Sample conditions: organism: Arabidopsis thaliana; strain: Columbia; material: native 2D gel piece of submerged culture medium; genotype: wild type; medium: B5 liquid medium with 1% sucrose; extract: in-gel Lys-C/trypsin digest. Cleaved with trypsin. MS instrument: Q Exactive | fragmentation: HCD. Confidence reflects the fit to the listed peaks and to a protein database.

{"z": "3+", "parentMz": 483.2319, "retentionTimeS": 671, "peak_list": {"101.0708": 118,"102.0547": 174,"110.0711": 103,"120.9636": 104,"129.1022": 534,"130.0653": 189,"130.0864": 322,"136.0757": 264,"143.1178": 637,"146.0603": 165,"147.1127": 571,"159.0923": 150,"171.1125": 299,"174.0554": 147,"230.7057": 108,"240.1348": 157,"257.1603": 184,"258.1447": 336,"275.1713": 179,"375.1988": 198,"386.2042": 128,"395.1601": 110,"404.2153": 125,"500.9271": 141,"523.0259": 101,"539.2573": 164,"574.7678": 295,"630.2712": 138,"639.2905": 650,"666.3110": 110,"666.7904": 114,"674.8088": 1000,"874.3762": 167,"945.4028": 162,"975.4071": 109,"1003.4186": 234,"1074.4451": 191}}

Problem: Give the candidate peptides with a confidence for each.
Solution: VAEERGESWEQK (0.99)

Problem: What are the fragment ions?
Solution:
- immonium Q, 101.0708
- immonium E, 102.0547
- y1-H2O, 129.1022
- y1-NH3, 130.0864
- a2, 143.1178
- y1, 147.1127
- immonium W, 159.0923
- b2, 171.1125
- y2-H2O, 257.1603
- y2-NH3, 258.1447
- y2, 275.1713
- y3-H2O, 386.2042
- y3, 404.2153
- y9²⁺, 574.7678
- y10²⁺, 639.2905
- y11²⁺, 674.8088